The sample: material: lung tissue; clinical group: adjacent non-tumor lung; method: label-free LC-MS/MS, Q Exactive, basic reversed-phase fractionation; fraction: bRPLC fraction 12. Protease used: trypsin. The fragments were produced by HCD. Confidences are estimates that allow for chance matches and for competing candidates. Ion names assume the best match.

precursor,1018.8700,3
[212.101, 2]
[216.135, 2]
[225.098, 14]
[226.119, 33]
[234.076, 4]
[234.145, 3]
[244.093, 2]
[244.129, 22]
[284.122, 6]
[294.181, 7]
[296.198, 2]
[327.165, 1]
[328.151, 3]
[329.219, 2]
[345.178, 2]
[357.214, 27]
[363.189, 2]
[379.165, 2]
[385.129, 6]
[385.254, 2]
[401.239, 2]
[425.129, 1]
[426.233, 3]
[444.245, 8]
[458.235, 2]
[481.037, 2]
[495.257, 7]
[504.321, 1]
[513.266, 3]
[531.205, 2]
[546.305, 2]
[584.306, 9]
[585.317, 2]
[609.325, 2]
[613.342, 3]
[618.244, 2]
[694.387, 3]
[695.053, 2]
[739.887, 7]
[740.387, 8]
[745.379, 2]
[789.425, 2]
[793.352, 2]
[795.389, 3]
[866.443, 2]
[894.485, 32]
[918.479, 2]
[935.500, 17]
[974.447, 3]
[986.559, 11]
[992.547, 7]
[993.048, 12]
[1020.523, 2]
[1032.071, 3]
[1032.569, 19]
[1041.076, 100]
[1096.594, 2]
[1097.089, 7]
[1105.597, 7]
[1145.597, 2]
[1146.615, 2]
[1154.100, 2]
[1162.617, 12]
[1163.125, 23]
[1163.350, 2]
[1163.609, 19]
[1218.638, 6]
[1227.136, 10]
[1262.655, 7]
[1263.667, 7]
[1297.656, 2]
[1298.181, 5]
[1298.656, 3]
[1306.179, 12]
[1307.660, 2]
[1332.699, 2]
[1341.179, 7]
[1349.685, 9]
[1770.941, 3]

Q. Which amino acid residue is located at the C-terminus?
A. It is arginine (R).

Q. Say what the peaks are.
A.
- 216.135: a_2
- 226.119: b_2-H2O
- 244.093: internal-EN
- 244.129: b_2
- 294.181: internal-PPV
- 329.219: a_3
- 357.214: b_3
- 401.239: internal-LLSS
- 426.233: b_4-H2O
- 444.245: b_4
- 504.321: internal-PPVPL
- 513.266: b_5-H2O
- 546.305: y_9 2+
- 584.306: b_6-H2O
- 613.342: y_5
- 739.887: y_12 2+
- 740.387: y_12 2+ M+1
- 789.425: y_13 2+
- 894.485: y_15 2+
- 918.479: y_8-NH3
- 935.500: y_8
- 974.447: b_9
- 992.547: y_17 2+
- 993.048: y_17 2+ M+1
- 1032.071: y_18-H2O 2+
- 1032.569: y_18-NH3 2+
- 1041.076: y_18 2+
- 1096.594: y_19-H2O 2+
- 1097.089: y_19-NH3 2+
- 1105.597: y_19 2+
- 1154.100: y_20-NH3 2+
- 1162.617: y_20 2+
- 1163.125: y_20 2+ M+1
- 1218.638: y_21-NH3 2+
- 1227.136: y_21 2+
- 1262.655: y_22 2+
- 1297.656: y_23-NH3 2+
- 1306.179: y_23 2+
- 1341.179: y_24-NH3 2+
- 1349.685: y_24 2+
- 1770.941: y_15-NH3

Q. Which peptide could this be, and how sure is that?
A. [+43.0058]-SLLSSAENEPPVPLVSNWRPPQPINNR
Confidence: fairly confident

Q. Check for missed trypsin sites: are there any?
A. None were missed.

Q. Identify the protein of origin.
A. Carbonic anhydrase 3 (CA3, P07451), residues 227 to 253.